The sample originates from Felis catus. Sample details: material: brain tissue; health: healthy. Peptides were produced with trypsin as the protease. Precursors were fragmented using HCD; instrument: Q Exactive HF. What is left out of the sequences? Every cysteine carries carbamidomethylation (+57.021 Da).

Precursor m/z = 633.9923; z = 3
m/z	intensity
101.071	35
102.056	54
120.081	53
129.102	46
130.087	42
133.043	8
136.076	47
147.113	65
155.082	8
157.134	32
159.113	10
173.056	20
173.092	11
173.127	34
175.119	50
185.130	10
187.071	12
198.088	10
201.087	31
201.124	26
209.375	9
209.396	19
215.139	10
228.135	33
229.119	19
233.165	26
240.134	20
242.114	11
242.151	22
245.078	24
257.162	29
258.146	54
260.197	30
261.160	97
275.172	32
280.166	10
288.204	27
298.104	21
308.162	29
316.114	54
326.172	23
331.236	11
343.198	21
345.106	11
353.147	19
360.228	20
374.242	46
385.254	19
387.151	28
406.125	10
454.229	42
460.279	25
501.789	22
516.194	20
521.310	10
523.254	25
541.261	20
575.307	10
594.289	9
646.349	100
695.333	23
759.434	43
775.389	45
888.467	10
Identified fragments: y6 = 646.349, y1 = 147.113, imm E = 102.056, EAD internal = 316.114, y1-H2O = 129.102, y7 = 775.389, y1-NH3 = 130.087, b4 = 454.229, imm Q = 101.071, y2 = 260.197, b3-H2O = 308.162, ADEA internal = 387.151, b5-H2O = 523.254, y4 = 460.279, b7-H2O = 695.333, b3 = 326.172, TLQ internal = 343.198, EAD-H2O internal = 298.104, b5 = 541.261, y3 = 331.236, y8 = 888.467, y5 = 575.307, b6-H2O = 594.289
Candidate peptides:
#1 [Gln->pyro-Glu]-QTLQSATVEAIEADEAIK, high
Modified residues: cyclisation to pyroglutamate on the N-terminus
Formula: C81H134N20O32
Monoisotopic mass: 1898.9473 Da
Error: +4.1 ppm
Source protein: Serine/threonine-protein phosphatase (PPP3CA, A0ABI7YKJ5)
Protein's organism: Felis catus
Precursor neutral mass: 1898.955 Da